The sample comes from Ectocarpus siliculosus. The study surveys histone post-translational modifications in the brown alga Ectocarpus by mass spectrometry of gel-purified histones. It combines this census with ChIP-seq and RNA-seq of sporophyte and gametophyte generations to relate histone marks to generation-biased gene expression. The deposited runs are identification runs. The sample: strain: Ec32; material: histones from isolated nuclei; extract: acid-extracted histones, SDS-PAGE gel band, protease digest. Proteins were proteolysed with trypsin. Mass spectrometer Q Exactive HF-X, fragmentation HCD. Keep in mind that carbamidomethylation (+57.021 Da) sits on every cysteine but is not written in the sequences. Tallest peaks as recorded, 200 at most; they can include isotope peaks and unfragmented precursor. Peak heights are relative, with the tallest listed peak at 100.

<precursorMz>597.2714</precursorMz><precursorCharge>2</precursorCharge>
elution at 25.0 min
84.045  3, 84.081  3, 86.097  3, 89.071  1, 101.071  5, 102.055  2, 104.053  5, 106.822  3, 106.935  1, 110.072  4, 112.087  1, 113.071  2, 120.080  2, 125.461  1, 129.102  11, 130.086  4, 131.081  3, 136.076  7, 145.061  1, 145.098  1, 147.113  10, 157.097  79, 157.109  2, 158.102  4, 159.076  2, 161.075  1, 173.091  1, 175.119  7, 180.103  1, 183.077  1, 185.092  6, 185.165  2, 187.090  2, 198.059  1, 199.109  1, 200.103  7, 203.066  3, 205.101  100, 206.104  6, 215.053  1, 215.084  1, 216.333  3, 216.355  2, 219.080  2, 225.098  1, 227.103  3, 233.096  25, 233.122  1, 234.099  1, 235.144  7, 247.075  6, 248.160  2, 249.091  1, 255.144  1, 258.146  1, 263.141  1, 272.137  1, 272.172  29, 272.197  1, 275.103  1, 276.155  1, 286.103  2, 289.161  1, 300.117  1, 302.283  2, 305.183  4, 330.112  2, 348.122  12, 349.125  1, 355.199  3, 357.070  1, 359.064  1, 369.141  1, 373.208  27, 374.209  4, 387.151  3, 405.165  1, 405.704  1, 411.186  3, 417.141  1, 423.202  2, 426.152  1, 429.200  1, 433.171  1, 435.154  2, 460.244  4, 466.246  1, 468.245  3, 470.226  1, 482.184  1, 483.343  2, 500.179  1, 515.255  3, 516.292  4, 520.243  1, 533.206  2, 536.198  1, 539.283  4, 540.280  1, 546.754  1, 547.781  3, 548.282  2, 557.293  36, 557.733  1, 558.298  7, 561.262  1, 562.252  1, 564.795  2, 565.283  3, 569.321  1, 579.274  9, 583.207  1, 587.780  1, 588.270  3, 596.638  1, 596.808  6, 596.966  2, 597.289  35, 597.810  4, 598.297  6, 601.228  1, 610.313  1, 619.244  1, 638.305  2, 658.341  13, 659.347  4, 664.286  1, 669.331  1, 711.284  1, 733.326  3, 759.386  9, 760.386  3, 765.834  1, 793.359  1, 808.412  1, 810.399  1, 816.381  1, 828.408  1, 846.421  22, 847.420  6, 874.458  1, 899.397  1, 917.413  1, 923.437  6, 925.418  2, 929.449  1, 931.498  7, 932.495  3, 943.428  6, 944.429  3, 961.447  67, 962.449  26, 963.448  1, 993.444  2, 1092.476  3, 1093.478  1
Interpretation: TMDSTTPSPEK - 0.99
Calculated mass: 1192.5282 Da; Share of listed intensity explained: 66%; Bond coverage: 9 of 10; Protein's organism: Ectocarpus siliculosus; Observed mass: 1192.528 Da; Stretches of unproven order: T1-M2
Peaks accounted for: 147.113 [y1], 276.155 [y2], 373.208 [y3], 460.244 [y4], 557.293 [y5], 658.341 [y6], 759.386 [y7], 846.421 [y8], 961.447 [y9], 233.096 [b2], 348.122 [b3], 435.154 [b4], 536.198 [b5], 129.102 [y1-H2O], 130.086 [y1-NH3], 258.146 [y2-H2O], 355.199 [y3-H2O], 539.283 [y5-H2O], 828.408 [y8-H2O], 943.428 [y9-H2O], 215.084 [b2-H2O], 330.112 [b3-H2O], 417.141 [b4-H2O], 619.244 [b6-H2O], 205.101 [a2], 588.270 [parent-H2O++], 157.097 [internal-PS-CO], 185.092 [internal-PS], 199.109 [internal-TP], 203.066 [internal-DS], 219.080 [internal-MD-CO], 227.103 [internal-PE], 247.075 [internal-MD], 405.165 [internal-DSTT], 411.186 [internal-PSPE], 84.045 [imm. E-H2O], 84.081 [imm. K-NH3], 102.055 [imm. E], 104.053 [imm. M], 158.102 [internal-PS-CO isotope], 206.104 [a2 isotope], 234.099 [b2 isotope], 349.125 [b3 isotope], 374.209 [y3 isotope], 558.298 [y5 isotope], 659.347 [y6 isotope], 760.386 [y7 isotope], 847.420 [y8 isotope], 944.429 [y9-H2O isotope], 962.449 [y9 isotope], 963.448 [y9 2nd isotope]